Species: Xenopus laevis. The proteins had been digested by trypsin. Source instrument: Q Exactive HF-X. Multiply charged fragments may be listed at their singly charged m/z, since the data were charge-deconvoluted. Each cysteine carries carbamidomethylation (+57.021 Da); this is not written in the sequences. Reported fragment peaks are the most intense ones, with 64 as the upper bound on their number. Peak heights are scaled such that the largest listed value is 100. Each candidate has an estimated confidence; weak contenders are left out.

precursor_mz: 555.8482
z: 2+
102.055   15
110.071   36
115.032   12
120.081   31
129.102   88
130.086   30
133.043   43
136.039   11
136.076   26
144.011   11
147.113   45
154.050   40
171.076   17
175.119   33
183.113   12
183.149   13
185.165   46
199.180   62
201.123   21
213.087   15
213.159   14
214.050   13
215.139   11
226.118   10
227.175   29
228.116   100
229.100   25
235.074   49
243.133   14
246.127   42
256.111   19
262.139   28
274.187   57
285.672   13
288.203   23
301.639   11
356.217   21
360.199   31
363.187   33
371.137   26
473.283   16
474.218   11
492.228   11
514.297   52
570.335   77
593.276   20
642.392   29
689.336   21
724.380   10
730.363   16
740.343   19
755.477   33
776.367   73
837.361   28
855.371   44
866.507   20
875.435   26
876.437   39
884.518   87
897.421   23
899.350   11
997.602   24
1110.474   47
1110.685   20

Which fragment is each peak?
175.119 (y1 +R), 288.203 (y2 +I), 514.297 (y4 +PE), 642.392 (y5 +K), 755.477 (y6 +I), 884.518 (y7 +E), 997.602 (y8 +I), 227.175 (b2 +II), 356.217 (b3 +E), 866.507 (y7-H2O), 199.180 (a2), 1110.685 (precursor), 102.055 (E immonium)

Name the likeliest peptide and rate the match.
IIEIKPEIR [0.99]

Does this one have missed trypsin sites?
The peptide contains none.

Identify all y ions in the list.
y1, y2, y4, y5, y6, y7 and y8.